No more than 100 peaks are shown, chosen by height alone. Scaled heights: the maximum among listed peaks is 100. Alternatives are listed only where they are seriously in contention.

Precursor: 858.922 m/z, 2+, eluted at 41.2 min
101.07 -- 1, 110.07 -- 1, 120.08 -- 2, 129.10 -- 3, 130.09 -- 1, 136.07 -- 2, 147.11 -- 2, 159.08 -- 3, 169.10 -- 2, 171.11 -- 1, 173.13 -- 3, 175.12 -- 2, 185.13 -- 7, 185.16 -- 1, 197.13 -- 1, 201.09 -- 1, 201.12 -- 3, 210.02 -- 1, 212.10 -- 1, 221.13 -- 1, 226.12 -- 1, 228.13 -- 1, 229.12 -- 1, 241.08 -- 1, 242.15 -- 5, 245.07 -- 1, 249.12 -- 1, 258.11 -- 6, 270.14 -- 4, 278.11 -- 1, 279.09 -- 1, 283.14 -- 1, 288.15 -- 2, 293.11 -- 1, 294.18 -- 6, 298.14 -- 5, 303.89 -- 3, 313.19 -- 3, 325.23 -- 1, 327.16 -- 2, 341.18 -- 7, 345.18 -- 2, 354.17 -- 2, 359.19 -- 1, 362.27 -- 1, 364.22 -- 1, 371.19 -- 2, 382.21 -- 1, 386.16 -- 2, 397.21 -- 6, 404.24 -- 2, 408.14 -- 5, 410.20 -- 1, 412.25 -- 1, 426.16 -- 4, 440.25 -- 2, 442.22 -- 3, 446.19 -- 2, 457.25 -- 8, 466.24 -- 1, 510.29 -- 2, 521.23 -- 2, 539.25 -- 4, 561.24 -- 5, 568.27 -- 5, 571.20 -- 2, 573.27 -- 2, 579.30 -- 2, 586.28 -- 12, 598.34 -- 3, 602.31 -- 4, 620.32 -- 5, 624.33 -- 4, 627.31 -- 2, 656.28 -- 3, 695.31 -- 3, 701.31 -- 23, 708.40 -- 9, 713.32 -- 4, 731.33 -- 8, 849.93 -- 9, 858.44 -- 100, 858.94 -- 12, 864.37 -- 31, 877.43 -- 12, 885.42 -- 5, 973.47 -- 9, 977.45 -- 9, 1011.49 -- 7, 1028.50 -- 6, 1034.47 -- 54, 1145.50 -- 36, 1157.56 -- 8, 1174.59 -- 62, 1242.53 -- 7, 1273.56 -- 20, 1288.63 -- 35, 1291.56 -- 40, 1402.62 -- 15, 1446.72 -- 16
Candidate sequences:
  IALQEQGLYDEYFK 99%
Modifications: none
Monoisotopic mass: 1715.8407 Da
Intensity explained: 42%
Bonds covered: 10 of 13
Protein match: Dynamin N-terminal domain-containing protein (PPAR00522_LOCUS1543, A0A7S0UNL7)
Residues: 431-444
Neutral mass: 1715.829 Da
Order not fixed by the main ion series: I1-A2, L3-Q4, E5-Q6
Fragment annotation:
  101.07 imm Q
  120.08 imm F
  129.10 y1-H2O
  130.09 y1-NH3
  136.07 imm Y
  147.11 y1
  171.11 int GL
  185.13 b2
  242.15 int LQ
  245.07 int DE
  279.09 int YD
  293.11 int EY
  294.18 y2
  313.19 int ALQ
  371.19 int LQE
  386.16 int QEQ
  408.14 int YDE
  442.22 int ALQE
  457.25 y3
  568.27 y4-H2O
  586.28 y4
  701.31 y5
  849.93 prec-H2O^2+
  864.37 y6
  977.45 y7
  1034.47 y8
  1145.50 y9-NH3
  1273.56 y10-H2O
  1291.56 y10
  1402.62 y11-NH3

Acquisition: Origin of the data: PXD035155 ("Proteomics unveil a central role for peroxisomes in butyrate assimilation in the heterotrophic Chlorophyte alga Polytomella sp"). Organism of origin: Polytomella sp. SAG 198.80. The study asks which metabolic pathways let the non-photosynthetic green alga Polytomella sp. assimilate butyrate, a volatile fatty acid found in dark fermentation effluents. Cells were grown on acetate or butyrate at 1 gC/L, sampled in exponential phase and compared by label-free quantitative proteomics, with three biological replicates per carbon source. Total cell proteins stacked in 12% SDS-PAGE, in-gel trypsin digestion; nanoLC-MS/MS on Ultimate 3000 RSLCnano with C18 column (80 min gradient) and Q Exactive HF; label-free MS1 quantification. Sample details: strain: SAG 198.80; material: cells; medium: HAP medium with acetate (1 gC/L); time: exponential growth phase. Proteolysis was carried out with trypsin. Data were collected on Q Exactive HF.